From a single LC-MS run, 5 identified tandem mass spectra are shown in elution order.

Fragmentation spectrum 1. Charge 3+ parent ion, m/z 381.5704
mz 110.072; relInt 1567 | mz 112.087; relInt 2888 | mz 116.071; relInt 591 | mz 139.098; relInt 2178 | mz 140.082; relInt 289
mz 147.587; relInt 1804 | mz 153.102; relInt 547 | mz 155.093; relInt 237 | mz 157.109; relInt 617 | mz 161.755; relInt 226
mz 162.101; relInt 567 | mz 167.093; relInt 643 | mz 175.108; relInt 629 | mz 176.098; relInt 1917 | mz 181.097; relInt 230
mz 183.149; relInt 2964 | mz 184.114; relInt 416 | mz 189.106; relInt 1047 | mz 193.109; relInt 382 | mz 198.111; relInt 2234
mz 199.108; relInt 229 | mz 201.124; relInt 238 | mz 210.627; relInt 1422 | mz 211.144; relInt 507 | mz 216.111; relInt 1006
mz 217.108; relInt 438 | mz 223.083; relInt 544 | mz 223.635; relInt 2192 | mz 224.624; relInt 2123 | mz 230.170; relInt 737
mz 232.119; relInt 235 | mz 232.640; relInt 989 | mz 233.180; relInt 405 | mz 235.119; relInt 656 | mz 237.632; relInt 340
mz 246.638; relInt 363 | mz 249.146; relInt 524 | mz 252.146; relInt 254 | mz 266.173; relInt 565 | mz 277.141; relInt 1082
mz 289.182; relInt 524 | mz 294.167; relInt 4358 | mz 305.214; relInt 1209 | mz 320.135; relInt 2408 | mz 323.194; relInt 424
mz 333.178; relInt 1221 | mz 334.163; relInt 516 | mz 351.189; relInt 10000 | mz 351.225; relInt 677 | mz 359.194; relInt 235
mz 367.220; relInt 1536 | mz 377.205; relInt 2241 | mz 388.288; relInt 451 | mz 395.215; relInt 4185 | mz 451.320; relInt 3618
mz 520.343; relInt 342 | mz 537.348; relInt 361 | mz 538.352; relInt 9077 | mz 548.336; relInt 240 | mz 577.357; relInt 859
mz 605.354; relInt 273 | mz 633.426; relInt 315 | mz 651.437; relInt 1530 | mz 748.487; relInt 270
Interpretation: RHTPLSK[TMTpro]
Certainty: strong, 95%
Error: +0.1 ppm
Share of listed intensity explained: 55%
Measured neutral mass: 1141.689 Da
Explained peaks: 451.320 y1 +K[TMTpro] | 538.352 y2 +S | 651.437 y3 +L | 748.487 y4 +P | 294.167 b2 +RH | 147.587 b2++ | 395.215 b3 +T | 198.111 b3++ | 246.638 b4++ +P | 605.354 b5 +L | 520.343 y2-H2O | 633.426 y3-H2O | 277.141 b2-NH3 | 377.205 b3-H2O | 189.106 b3-H2O++ | 237.632 b4-H2O++ | 266.173 a2 | 367.220 a3 | 577.357 a5 | 181.097 TP-H2O internal | 183.149 PL-CO internal | 199.108 TP internal | 201.124 LS internal | 211.144 PL internal | 110.072 imm H | 112.087 imm R-NH3 | 305.214 tag ion

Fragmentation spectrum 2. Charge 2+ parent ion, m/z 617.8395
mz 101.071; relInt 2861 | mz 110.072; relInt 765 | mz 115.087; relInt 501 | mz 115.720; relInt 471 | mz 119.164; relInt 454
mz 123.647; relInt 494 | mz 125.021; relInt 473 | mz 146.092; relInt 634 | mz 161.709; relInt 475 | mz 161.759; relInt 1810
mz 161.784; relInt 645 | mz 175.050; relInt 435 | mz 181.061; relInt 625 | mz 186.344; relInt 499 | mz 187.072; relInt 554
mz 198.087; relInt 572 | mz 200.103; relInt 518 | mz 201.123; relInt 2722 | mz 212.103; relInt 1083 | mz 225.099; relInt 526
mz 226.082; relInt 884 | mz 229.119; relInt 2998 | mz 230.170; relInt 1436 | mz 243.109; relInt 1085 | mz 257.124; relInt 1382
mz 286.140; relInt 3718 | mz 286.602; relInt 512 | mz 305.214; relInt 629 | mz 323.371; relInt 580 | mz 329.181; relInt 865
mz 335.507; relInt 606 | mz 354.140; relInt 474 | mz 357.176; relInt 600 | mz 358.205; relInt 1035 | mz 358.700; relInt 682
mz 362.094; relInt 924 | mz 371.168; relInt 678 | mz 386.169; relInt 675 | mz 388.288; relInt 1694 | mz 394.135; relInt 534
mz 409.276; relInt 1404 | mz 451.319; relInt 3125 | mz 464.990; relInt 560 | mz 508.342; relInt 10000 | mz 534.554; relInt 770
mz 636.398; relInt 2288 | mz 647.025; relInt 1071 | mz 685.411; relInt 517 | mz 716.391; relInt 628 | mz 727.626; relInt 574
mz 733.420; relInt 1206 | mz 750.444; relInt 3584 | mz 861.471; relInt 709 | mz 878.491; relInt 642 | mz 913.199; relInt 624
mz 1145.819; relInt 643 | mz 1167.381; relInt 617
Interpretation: VEGAQNQGK[TMTpro]
Certainty: very strong, 99%
Error: +0.5 ppm
Share of listed intensity explained: 60%
Protein match: Ribosome-binding protein 1 (RRBP1, Q9P2E9)
Protein's organism: Homo sapiens
Measured neutral mass: 1233.664 Da
Explained peaks: 451.319 y1 +K[TMTpro] | 508.342 y2 +G | 636.398 y3 +Q | 750.444 y4 +N | 878.491 y5 +Q | 229.119 b2 +VE | 286.140 b3 +G | 357.176 b4 +A | 733.420 y4-NH3 | 861.471 y5-NH3 | 201.123 a2 | 329.181 a4 | 187.072 EG internal | 200.103 AQ internal | 243.109 QN internal | 257.124 GAQ internal | 371.168 QNQ internal | 386.169 EGAQ internal | 101.071 imm Q | 305.214 tag ion

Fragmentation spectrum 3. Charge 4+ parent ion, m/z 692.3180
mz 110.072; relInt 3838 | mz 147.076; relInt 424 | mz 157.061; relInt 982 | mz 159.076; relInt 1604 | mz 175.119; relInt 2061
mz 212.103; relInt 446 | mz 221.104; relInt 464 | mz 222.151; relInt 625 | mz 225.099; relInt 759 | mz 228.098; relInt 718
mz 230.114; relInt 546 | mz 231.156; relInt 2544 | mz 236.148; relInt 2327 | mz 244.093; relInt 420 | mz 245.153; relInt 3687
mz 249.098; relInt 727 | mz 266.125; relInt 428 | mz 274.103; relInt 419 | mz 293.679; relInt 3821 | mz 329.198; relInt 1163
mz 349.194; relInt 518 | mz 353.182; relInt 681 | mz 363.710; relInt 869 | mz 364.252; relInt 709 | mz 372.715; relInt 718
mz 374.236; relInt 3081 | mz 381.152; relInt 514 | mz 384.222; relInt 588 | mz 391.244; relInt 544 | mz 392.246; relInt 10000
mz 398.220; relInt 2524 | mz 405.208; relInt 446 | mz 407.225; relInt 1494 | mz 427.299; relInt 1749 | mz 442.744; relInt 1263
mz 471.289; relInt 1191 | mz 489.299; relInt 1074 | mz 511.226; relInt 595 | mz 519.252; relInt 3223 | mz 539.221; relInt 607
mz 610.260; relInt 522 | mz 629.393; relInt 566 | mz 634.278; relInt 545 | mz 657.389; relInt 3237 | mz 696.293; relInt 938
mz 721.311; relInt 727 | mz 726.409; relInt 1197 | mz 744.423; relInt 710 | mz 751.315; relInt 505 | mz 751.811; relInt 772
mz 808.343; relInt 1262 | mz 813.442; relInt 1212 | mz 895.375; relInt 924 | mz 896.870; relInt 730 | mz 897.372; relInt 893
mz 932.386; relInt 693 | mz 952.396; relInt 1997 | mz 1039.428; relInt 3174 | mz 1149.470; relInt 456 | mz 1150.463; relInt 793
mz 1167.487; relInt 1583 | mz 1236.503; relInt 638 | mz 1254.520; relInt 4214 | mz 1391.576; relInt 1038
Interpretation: [TMTpro]-SPPASSAASADQHSQSGSSSDNTER at M+1
Certainty: very strong, 99%
Share of listed intensity explained: 64%
Protein match: YY1-associated factor 2 (YAF2, Q8IY57)
Protein's organism: Homo sapiens
Measured neutral mass: 2765.243 Da (M+1 peak)
Explained peaks: 175.119 y1 +R | 405.208 y3 +TE | 519.252 y4 +N | 634.278 y5 +D | 721.311 y6 +S | 808.343 y7 +S | 895.375 y8 +S | 952.396 y9 +G | 1039.428 y10 +S | 1167.487 y11 +Q | 1254.520 y12 +S | 1391.576 y13 +H | 696.293 y13++ | 896.870 y17++ | 932.386 y18++ +A | 392.246 b1 +[TMTpro]-S | 489.299 b2 +P | 657.389 b4 +PA | 744.423 b5 +S | 1149.470 y11-H2O | 1150.463 y11-NH3 | 1236.503 y12-H2O | 751.315 y14-H2O++ | 751.811 y14-NH3++ | 471.289 b2-H2O | 726.409 b5-H2O | 813.442 b6-H2O | 364.252 a1 | 629.393 a4 | 159.076 AS internal | 212.103 SAA-H2O internal | 225.099 HS internal | 230.114 SAA internal | 244.093 DQ internal | 266.125 QH internal | 274.103 SAD internal | 353.182 PPAS internal | 381.152 DQH internal | 110.072 imm H | 897.372 y17++ M+1

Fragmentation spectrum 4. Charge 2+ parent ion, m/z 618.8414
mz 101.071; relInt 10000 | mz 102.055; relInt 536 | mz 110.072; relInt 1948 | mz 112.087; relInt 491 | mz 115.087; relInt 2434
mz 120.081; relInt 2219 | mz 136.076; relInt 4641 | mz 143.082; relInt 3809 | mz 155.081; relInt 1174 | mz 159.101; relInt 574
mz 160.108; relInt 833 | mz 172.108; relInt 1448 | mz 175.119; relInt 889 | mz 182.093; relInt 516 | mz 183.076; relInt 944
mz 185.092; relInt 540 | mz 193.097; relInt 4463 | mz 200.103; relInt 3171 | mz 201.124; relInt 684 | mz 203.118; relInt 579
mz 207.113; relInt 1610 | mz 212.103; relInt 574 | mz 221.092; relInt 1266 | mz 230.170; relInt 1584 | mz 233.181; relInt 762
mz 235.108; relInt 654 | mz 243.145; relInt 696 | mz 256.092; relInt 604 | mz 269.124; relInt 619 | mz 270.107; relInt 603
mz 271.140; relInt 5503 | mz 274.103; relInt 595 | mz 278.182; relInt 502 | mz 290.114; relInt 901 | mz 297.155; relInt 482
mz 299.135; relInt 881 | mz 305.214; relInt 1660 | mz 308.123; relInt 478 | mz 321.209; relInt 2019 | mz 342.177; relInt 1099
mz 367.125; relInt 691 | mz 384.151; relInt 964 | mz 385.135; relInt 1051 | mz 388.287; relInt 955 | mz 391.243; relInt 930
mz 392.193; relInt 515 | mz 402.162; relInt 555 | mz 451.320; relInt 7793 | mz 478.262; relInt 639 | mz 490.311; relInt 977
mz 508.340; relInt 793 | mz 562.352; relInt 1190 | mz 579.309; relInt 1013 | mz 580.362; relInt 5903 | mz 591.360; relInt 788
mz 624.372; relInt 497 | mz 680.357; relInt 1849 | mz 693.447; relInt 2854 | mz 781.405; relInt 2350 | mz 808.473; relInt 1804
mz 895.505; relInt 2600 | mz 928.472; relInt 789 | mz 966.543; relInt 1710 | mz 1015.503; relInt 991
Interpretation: AAQASDLEK[TMTpro]
Certainty: very strong, 99%
Error: +0.0 ppm
Share of listed intensity explained: 49%
Protein match: Transaldolase (TALDO1, P37837)
Protein's organism: Homo sapiens
Measured neutral mass: 1235.668 Da
Explained peaks: 451.320 y1 +K[TMTpro] | 580.362 y2 +E | 693.447 y3 +L | 808.473 y4 +D | 895.505 y5 +S | 966.543 y6 +A | 143.082 b2 +AA | 271.140 b3 +Q | 342.177 b4 +A | 562.352 y2-H2O | 115.087 a2 | 243.145 a3 | 256.092 ASD-H2O internal | 274.103 ASD internal | 402.162 QASD internal | 101.071 imm Q | 102.055 imm E | 305.214 tag ion

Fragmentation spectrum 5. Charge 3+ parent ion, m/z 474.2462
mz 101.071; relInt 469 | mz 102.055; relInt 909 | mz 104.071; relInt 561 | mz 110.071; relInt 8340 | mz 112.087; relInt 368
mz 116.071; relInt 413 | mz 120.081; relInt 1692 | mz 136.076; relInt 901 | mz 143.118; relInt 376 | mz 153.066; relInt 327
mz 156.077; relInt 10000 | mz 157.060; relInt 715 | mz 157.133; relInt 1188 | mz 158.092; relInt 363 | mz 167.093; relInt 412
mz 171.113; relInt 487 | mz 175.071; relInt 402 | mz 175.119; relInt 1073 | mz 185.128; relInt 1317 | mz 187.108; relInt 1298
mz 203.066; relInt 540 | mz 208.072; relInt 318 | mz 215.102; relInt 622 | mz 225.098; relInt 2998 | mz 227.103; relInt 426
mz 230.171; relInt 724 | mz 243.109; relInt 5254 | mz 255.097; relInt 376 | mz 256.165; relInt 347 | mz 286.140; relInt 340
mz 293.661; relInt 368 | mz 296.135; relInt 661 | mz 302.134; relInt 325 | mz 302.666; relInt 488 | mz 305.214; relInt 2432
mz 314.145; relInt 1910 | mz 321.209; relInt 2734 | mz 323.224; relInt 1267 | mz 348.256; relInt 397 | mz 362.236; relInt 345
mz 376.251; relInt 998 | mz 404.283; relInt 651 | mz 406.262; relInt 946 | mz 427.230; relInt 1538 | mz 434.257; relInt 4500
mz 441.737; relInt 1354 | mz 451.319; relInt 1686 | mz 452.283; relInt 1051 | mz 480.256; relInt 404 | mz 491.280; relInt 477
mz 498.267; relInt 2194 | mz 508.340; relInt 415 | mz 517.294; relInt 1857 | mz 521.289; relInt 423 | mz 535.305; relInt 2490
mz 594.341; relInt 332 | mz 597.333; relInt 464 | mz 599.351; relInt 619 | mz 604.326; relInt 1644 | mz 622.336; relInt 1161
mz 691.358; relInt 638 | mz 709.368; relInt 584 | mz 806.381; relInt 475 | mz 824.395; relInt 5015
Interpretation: [TMTpro]-ETSSDVALASH
Certainty: very strong, 99%
Error: +0.1 ppm
Share of listed intensity explained: 75%
Protein match: DNA fragmentation factor subunit alpha (DFFA, O00273)
Protein's organism: Homo sapiens
Measured neutral mass: 1419.717 Da
Cleavage: one end was not made by the enzyme
Explained peaks: 156.077 y1 +H | 243.109 y2 +S | 314.145 y3 +A | 427.230 y4 +L | 498.267 y5 +A | 597.333 y6 +V | 434.257 b1 +[TMTpro]-E | 535.305 b2 +T | 622.336 b3 +S | 709.368 b4 +S | 824.395 b5 +D | 225.098 y2-H2O | 296.135 y3-H2O | 480.256 y5-H2O | 517.294 b2-H2O | 604.326 b3-H2O | 691.358 b4-H2O | 806.381 b5-H2O | 406.262 a1 | 594.341 a3 | 143.118 VA-CO internal | 157.060 SS-H2O internal | 157.133 AL-CO internal | 171.113 VA internal | 175.071 SS internal | 185.128 AL internal | 187.108 DV-CO internal | 203.066 SD internal | 215.102 DV internal | 256.165 ALA internal | 286.140 DVA internal | 302.134 SDV internal | 102.055 imm E | 110.071 imm H | 305.214 tag ion

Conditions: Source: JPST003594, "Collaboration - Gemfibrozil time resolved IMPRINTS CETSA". Sample organism: Homo sapiens. The sample: strain: PC3; fraction: 18. Peptides were produced with trypsin as the protease. The mass spectrometer used was Q Exactive, with HCD as the fragmentation method.